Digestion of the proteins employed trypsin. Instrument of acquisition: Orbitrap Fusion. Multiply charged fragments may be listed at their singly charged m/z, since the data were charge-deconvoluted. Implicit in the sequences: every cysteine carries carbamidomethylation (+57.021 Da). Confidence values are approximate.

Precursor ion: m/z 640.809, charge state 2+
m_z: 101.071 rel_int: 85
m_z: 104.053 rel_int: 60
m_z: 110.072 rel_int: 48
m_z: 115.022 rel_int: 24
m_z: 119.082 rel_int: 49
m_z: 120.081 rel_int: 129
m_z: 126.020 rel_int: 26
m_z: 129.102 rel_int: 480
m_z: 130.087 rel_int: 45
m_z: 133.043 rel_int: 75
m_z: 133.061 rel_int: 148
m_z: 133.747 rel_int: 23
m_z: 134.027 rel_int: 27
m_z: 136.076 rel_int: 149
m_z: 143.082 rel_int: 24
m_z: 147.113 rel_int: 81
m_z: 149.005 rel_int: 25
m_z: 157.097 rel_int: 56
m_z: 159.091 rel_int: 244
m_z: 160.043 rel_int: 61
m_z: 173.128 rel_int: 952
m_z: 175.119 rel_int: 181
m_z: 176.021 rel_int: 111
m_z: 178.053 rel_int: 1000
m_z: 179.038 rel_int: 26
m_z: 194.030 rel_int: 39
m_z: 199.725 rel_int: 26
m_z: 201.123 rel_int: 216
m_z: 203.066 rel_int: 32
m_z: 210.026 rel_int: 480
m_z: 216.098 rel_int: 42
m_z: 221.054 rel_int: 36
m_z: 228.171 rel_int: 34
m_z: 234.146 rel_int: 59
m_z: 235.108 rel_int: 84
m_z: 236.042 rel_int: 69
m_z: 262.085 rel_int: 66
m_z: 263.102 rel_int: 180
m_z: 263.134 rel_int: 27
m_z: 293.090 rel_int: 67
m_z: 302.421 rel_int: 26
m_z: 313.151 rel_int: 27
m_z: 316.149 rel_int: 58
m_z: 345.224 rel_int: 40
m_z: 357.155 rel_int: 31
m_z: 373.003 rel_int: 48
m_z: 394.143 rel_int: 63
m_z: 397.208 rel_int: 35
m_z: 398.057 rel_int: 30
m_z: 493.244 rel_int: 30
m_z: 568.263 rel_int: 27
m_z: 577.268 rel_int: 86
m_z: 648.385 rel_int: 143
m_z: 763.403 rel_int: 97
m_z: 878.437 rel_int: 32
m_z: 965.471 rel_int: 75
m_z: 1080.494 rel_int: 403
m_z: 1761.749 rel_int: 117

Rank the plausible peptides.
SIDSDDGFVVAR, confident, 99%

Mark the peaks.
175.119 y1+; 345.224 y3+; 648.385 y6+; 763.403 y7+; 878.437 y8+; 965.471 y9+; 1080.494 y10+; 201.123 b2+; 316.149 b3+; 173.128 a2+; 120.081 immonium F

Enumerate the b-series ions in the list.
b2 and b3.

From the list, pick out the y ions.
y1, y3, y6, y7, y8, y9 and y10.